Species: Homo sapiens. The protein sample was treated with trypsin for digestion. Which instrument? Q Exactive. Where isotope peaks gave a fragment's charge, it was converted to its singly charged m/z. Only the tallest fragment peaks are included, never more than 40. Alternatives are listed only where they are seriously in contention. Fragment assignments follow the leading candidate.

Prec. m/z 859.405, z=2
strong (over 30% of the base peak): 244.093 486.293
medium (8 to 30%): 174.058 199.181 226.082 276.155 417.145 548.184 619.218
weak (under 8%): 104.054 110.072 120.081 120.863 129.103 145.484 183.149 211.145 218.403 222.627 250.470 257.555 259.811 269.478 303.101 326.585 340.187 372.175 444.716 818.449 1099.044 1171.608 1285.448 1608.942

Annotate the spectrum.
y2 +EK at 276.155; y4 +PL at 486.293; b1 +[Acetyl]-M at 174.058; b2 +E at 303.101; b3 +N at 417.145; b4 +M at 548.184; b5 +A at 619.218; y1-H2O at 129.103; internal LP-CO at 183.149; internal LP at 211.145; internal EN-H2O at 226.082; internal EN at 244.093; internal PLE at 340.187; internal EEL at 372.175; imm M at 104.054

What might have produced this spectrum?
[Acetyl]-MENMAEEELLPLEK (confidence 0.99)

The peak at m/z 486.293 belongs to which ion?
The peak at m/z 486.293 is y4: the last 4 residues (PLEK), charge 1+.

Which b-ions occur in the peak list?
b1, b2, b3, b4 and b5.

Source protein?
tRNA (guanine(27)-N(2))-dimethyltransferase (TRMT1L, Q7Z2T5), residues 1 to 14.

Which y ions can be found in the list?
y2 and y4.